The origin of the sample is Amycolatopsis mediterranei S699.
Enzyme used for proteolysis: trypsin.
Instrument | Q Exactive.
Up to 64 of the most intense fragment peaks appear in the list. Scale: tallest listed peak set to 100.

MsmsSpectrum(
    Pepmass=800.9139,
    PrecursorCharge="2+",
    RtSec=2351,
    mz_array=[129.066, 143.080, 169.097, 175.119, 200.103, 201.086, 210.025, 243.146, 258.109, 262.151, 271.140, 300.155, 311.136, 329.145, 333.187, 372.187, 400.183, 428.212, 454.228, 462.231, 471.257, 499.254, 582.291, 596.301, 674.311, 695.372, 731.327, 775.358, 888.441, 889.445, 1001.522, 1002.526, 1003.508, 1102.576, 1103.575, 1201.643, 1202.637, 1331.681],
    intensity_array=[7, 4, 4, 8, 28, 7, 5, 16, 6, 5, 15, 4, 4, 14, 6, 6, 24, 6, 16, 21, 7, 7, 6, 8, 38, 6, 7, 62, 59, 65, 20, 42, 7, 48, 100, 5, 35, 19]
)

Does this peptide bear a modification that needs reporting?
No modifications to list.

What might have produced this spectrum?
AAGAEVTLITPDEASR (confidence 99%)

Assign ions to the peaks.
mz,ion
129.066,AG internal
143.080,b2
175.119,y1
200.103,b3
201.086,AE internal
243.146,a4
258.109,GAE internal
262.151,y2
271.140,b4
300.155,AEV internal
329.145,AGAE internal
333.187,y3
372.187,a5
400.183,b5
462.231,y4
471.257,a6
499.254,b6
582.291,b7-H2O
674.311,y6
695.372,b8-H2O
775.358,y7
888.441,y8
889.445,y8 13C
1001.522,y9
1102.576,y10
1201.643,y11

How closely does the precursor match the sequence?
The error is +1.8 ppm, given a calculated m/z of 800.9125.